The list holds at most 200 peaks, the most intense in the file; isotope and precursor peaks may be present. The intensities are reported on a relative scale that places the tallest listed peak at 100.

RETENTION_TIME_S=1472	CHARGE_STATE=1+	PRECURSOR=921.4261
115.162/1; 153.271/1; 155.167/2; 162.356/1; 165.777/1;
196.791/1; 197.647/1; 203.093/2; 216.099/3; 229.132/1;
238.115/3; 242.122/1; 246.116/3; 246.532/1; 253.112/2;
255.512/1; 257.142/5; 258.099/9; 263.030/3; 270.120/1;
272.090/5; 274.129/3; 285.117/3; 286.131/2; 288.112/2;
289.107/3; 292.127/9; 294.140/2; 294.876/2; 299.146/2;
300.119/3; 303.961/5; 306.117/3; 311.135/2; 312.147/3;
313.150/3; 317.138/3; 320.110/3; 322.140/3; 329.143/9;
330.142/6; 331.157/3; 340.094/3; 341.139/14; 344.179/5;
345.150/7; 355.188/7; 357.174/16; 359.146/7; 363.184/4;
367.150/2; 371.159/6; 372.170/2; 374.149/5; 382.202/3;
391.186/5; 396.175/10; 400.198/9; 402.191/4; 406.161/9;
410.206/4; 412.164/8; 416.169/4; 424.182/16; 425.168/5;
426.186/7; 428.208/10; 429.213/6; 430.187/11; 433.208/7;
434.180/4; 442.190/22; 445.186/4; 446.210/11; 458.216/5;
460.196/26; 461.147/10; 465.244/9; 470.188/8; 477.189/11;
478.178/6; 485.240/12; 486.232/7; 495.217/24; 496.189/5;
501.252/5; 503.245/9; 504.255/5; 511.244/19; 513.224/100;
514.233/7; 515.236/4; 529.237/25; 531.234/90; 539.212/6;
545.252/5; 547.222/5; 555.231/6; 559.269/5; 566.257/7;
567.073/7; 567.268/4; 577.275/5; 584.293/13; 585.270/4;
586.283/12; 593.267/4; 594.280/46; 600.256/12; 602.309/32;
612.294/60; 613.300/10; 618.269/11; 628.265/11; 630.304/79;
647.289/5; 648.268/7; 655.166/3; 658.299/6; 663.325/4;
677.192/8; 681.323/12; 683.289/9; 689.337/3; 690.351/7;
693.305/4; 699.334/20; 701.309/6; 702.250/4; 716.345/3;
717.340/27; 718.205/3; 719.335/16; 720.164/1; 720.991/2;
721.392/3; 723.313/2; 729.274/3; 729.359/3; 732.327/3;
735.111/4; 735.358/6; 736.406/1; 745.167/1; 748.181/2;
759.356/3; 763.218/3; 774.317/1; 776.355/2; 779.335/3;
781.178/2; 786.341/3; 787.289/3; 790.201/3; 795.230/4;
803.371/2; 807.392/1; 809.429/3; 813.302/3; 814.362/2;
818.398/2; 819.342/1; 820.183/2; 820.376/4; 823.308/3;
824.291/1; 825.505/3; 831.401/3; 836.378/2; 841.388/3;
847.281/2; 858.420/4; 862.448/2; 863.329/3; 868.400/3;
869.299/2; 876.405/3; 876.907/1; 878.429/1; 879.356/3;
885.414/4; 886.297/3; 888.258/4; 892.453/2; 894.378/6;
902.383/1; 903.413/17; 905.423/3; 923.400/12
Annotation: 203.093: b2+, 274.129: b3+, 292.127: y2+, 329.143: AGEA internal, 331.157: b4+, 357.174: GEAV internal, 391.186: y3+, 442.190: b5-H2O+, 460.196: b5+, 503.245: a6+, 504.255: a6+ isotope, 513.224: b6-H2O+, 514.233: b6-H2O+ isotope, 515.236: b6-H2O+ 2nd isotope, 531.234: b6+, 602.309: a7+, 612.294: b7-H2O+, 613.300: b7-H2O+ isotope, 630.304: b7+, 689.337: a8+, 699.334: b8-H2O+, 701.309: y7-H2O+, 717.340: b8+, 719.335: y7+, 820.376: y8+, 903.413: parent-H2O+
Candidate: TTAGEAVSW
ID confidence: 0.99
Competing matches: none close
Modifications: none | Chemical formula: C40H60N10O15 | Calculated monoisotopic mass: 920.4240 Da | Share of listed intensity explained: 42% | Taxon: Homo sapiens | Measured neutral mass: 920.419 Da | Order taken from the database: none

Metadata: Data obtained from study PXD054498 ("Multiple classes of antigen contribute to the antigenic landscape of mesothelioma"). The sample was taken from Homo sapiens. The study maps the HLA class I immunopeptidome of mesothelioma to find candidate vaccine antigens such as cancer-testis antigens, endogenous retrovirus peptides and modified peptides. This deposit holds four pleural effusion cell samples, one per patient with epithelioid mesothelioma, each analysed once; there is no control group. Recorded for this sample: material: pleural effusion cells; clinical group: epithelioid malignant pleural mesothelioma; extract: HLA class I peptides (W6/32 immunoprecipitation). The experiment did not involve protease digestion of the sample. MS used: Bruker Daltonics timsTOF series.